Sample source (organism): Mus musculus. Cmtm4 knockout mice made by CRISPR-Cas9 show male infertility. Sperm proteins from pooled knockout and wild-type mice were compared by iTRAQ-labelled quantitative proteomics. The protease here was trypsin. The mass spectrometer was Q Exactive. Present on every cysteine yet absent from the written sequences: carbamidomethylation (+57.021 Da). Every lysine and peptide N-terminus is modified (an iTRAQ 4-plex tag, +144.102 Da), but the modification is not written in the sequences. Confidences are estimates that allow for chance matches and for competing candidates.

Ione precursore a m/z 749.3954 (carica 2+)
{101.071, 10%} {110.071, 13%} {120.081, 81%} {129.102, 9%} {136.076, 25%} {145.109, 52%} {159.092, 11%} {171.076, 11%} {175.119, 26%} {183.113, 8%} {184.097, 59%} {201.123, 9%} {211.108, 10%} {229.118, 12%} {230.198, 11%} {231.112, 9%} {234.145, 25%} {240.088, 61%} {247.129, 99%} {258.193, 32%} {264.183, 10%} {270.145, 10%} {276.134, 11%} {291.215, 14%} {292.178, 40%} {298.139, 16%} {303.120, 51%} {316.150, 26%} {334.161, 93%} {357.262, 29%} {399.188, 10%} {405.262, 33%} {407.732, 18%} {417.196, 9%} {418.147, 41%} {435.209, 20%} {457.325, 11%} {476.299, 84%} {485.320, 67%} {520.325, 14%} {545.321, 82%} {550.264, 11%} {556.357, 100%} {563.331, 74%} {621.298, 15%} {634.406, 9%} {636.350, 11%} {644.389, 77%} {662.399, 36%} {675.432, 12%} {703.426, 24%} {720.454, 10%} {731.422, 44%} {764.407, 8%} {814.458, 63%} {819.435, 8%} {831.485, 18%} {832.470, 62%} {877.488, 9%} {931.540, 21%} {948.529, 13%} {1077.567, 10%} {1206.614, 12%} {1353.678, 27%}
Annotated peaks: 175.119 [y(1) +R], 636.350 [y(5)], 764.407 [y(6) +Q], 877.488 [y(7) +L], 948.529 [y(8) +A], 1077.567 [y(9) +E], 1206.614 [y(10) +E], 292.178 [b(1) +F], 550.264 [b(3) +EE], 621.298 [b(4) +A], 264.183 [a(1)], 101.071 [imm Q], 120.081 [imm F], 145.109 [tag ion]
ID: FEEALQSIFNR - 0.90
Monoisotopic mass: 1496.7745 Da
Precursor mass error: +1.1 ppm
Intensity explained: 16%
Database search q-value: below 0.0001
Protein match: Unconventional myosin-Id (Myo1d, Q5SYD0)
Organism: Mus musculus
Neutral mass: 1496.776 Da